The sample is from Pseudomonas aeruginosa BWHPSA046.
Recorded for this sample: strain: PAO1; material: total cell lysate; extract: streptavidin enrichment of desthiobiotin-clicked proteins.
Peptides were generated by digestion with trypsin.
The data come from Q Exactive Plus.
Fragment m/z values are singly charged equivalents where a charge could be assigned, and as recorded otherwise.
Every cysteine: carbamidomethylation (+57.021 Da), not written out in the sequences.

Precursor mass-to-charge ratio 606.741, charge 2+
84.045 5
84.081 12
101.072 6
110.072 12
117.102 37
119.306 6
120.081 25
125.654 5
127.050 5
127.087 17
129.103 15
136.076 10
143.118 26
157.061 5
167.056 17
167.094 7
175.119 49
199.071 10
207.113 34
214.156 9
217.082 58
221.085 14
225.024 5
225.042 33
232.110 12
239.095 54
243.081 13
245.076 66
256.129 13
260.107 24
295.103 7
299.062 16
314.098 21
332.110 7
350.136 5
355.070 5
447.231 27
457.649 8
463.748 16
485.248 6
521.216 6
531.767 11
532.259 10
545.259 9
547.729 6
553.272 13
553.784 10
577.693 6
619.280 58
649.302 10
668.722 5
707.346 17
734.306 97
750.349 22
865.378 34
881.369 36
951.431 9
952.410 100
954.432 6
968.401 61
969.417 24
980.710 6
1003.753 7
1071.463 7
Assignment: DESFDSNQDR - confident
Chemical formula: C47H69N15O23; Theoretical neutral mass: 1211.4691 Da; Explained intensity: 38%
Fragment annotation: 84.045 immonium E-H2O | 101.072 immonium Q | 120.081 immonium F | 175.119 y1 | 217.082 a2 | 245.076 b2 | 314.098 b3-H2O | 332.110 b3 | 350.136 int(SFD) | 619.280 y5 | 734.306 y6 | 881.369 y7 | 968.401 y8